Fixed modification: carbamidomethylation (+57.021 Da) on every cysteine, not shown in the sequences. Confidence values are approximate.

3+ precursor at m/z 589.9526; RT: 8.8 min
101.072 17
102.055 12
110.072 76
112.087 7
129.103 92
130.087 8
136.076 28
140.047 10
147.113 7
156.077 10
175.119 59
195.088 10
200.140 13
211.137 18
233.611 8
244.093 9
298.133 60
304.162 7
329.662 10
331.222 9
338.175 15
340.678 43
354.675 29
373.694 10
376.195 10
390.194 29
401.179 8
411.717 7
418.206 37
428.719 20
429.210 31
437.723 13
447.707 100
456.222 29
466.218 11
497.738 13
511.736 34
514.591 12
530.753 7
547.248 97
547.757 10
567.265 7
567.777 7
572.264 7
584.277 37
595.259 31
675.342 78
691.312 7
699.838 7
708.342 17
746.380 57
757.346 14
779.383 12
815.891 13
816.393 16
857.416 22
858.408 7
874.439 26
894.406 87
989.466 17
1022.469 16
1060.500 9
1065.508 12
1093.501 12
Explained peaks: 101.072 (immonium Q), 102.055 (immonium E), 110.072 (immonium H), 112.087 (immonium R-17), 175.119 (y(1)), 195.088 (b(2)), 200.140 (internal AK), 233.611 (b(4)^2+), 244.093 (internal DQ), 298.133 (b(5)^2+), 304.162 (y(2)), 329.662 (y(5)-17^2+), 338.175 (y(5)^2+), 354.675 (b(6)^2+), 373.694 (y(6)^2+), 390.194 (b(7)^2+), 401.179 (y(3)-17), 418.206 (y(3)), 428.719 (y(7)-18^2+), 429.210 (y(7)-17^2+), 437.723 (y(7)^2+), 447.707 (b(8)^2+), 466.218 (b(4)), 511.736 (b(9)^2+), 530.753 (y(9)^2+), 547.248 (y(4)), 567.265 (a(5)), 584.277 (p-17^3+), 595.259 (b(5)), 675.342 (y(5)), 691.312 (b(6)-17), 708.342 (b(6)), 746.380 (y(6)), 779.383 (b(7)), 815.891 (y(14)^2+), 816.393 (y(14)^2+ 13C), 857.416 (y(7)-17), 874.439 (y(7)), 894.406 (b(8)), 989.466 (y(8)), 1022.469 (b(9)), 1060.500 (y(9)), 1065.508 (a(10)), 1093.501 (b(10))
Best candidate: HGRDEIADQAKENER (0.99)
Modified residues: none
Elemental formula: C70H114N26O28
Mass error: +3.6 ppm
Explained intensity: 78%
Bond coverage: 13 of 14
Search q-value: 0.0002
Stretches of unproven order: R3-D4

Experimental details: Taxonomy: Actinia fragacea. Recorded for this sample: extract: SDT buffer protein extract, trypsin digest. Digestion was done with trypsin. Measured on Q Exactive HF (HCD).